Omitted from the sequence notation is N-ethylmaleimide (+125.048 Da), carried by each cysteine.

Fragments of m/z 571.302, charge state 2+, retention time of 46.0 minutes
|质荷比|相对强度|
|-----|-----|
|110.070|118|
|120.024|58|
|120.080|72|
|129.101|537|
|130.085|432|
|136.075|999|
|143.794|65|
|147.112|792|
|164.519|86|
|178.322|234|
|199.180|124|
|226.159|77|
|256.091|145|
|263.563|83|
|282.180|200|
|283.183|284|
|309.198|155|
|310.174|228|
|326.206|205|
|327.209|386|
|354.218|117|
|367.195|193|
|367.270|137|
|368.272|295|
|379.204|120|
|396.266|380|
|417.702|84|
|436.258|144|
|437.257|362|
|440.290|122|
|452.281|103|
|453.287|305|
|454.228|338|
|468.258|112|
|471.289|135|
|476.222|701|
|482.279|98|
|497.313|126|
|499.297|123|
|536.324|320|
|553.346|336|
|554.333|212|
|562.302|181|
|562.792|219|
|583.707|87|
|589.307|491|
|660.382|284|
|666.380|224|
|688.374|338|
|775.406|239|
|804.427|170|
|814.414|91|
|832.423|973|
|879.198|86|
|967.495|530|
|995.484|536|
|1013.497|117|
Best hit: RGFDLVSGYK 99%
PTMs: none | Formula: C52H80N14O15 | Cleavages seen: 6 of 9 | Neutral mass: 1140.589 Da | Residues the ladder does not order: R1-D4
Peak identities: 120.080 -> imm. F; 129.101 -> y1-H2O; 130.085 -> y1-NH3; 136.075 -> imm. Y; 147.112 -> y1; 310.174 -> y2; 367.195 -> y3; 379.204 -> b7-H2O 2+; 454.228 -> y4; 476.222 -> b4; 562.302 -> precursor-H2O 2+; 562.792 -> precursor-NH3 2+; 589.307 -> b5; 660.382 -> a6; 666.380 -> y6; 688.374 -> b6; 775.406 -> b7; 804.427 -> a8; 814.414 -> b8-H2O; 832.423 -> b8; 967.495 -> y9-H2O; 995.484 -> b9

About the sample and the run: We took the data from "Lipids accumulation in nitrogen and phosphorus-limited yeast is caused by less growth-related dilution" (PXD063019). Species in the dataset: Yarrowia lipolytica and Rhodotorula toruloides. Sample details: strain: IFO0880; material: cells; method: label-free data-dependent acquisition, Orbitrap Fusion Lumos. For digestion, trypsin was used. Which fragmentation method? HCD.